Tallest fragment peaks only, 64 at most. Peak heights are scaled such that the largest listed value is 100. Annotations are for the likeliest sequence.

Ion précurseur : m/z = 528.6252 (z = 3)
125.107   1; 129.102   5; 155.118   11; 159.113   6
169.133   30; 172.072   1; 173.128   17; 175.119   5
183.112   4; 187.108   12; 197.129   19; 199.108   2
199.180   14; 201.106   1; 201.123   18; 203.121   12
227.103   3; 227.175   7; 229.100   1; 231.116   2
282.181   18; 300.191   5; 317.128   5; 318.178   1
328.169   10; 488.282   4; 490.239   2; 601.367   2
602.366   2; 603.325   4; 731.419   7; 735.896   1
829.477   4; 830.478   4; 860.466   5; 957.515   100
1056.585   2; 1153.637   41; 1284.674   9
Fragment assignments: 175.119 y1 +R | 490.239 y3 +WE | 603.325 y4 +L | 731.419 y5 +K | 860.466 y6 +E | 957.515 y7 +P | 1056.585 y8 +V | 1153.637 y9 +P | 1284.674 y10 +M | 735.896 y12++ +SV | 201.123 b2 +LS | 300.191 b3 +V | 183.112 b2-H2O | 282.181 b3-H2O | 173.128 a2 | 159.113 int SV-CO | 169.133 int PV-CO | 187.108 int SV | 197.129 int PV | 199.108 int PE-CO | 201.106 int MP-CO | 203.121 int VM-CO | 227.103 int PE | 229.100 int MP | 231.116 int VM | 328.169 int VMP
Proposed sequence: LSVMPVPEKLWER
Match confidence: 0.99
Mods: none
Elemental formula: C73H118N18O19S
Explained intensity: 84%
From protein: EVE domain-containing protein (NVIE_027790, A0A060HUE9)
Protein positions: 120-132
Neutral mass: 1582.854 Da
Stretches of unproven order: W11-E12

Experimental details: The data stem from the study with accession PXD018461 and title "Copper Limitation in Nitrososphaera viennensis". The analysed material came from Nitrososphaera viennensis EN76. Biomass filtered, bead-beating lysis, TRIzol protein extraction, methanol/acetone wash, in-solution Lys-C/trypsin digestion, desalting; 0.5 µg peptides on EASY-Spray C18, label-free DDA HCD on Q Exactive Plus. Recorded for this sample: strain: EN76; material: cells; treatment: copper limitation (TETA chelator); time: 13 days; extract: TRIzol protein extract. Digestion of the proteins employed trypsin. The instrument in this experiment was Q Exactive Plus. The peak lists were processed by MaxQuant, which moves fragments of known charge to their 1+ m/z.